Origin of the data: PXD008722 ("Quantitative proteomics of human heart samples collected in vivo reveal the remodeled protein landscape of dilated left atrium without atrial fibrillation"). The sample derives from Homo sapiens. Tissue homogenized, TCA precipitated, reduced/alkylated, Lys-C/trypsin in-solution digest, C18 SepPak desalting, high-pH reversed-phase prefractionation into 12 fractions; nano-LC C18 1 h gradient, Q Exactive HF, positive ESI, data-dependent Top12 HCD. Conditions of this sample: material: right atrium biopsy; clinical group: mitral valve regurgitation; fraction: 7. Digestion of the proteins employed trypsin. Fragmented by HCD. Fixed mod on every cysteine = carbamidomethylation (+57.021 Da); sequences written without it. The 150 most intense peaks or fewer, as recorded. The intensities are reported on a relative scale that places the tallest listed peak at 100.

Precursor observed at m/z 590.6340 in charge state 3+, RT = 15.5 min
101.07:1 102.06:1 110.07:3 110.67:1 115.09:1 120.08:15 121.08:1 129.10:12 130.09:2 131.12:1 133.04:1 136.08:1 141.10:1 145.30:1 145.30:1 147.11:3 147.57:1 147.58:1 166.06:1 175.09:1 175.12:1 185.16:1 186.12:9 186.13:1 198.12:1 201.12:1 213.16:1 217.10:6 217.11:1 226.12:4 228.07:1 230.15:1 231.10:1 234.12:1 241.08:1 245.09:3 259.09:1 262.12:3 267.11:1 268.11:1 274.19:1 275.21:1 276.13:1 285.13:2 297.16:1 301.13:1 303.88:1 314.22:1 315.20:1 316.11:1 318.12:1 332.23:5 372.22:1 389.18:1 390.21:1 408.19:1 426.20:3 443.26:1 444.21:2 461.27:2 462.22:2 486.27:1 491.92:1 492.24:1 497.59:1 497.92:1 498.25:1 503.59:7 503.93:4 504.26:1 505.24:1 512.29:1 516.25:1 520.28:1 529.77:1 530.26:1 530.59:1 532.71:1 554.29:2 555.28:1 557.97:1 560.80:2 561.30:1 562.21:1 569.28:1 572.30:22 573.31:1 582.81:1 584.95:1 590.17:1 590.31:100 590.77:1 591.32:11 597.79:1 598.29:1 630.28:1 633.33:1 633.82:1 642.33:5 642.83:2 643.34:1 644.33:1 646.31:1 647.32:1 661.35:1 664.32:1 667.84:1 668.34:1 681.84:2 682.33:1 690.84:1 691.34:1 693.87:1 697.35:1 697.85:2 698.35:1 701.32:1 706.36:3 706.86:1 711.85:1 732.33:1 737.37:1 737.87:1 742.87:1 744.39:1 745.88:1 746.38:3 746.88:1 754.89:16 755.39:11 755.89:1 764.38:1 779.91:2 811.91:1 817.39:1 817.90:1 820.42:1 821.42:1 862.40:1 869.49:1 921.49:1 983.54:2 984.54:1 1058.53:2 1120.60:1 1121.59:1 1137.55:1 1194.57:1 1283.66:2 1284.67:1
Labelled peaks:
* 147.11 = y1
* 315.20 = y3
* 372.22 = y4
* 486.27 = y5
* 869.49 = y8
* 983.54 = y9
* 1120.60 = y10
* 560.80 = y10^2
* 1283.66 = y11
* 642.33 = y11^2
* 706.36 = y12^2
* 754.89 = y13^2
* 503.59 = y13^3
* 811.91 = y14^2
* 262.12 = b2
* 129.10 = y1-H2O
* 130.09 = y1-NH3
* 201.12 = y2-NH3
* 697.85 = y12-NH3^2
* 746.38 = y13-NH3^2
* 245.09 = b2-NH3
* 234.12 = a2
* 584.95 = p-NH3^3
* 226.12 = GPA internal
* 389.18 = PQY internal
* 101.07 = immonium Q
* 110.07 = immonium H
* 120.08 = immonium F
* 136.08 = immonium Y
* 121.08 = immonium F isotope
* 503.93 = y13^3 isotope
* 504.26 = y13^3 2nd isotope
* 561.30 = y10^2 isotope
* 642.83 = y11^2 isotope
* 643.34 = y11^2 2nd isotope
* 698.35 = y12-NH3^2 isotope
* 706.86 = y12^2 isotope
* 746.88 = y13-NH3^2 isotope
* 755.39 = y13^2 isotope
* 755.89 = y13^2 2nd isotope
* 984.54 = y9 isotope
* 1121.59 = y10 isotope
* 1284.67 = y11 isotope
Assignment: FNPQYHNNRLNGPAK
Reliability: confident, 99%
Modified residues: none | Monoisotopic mass: 1768.8757 Da | Share of listed intensity explained: 34% | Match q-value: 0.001 | Measured neutral mass: 1768.880 Da | Order not shown by the fragments: N8-L10, P13-A14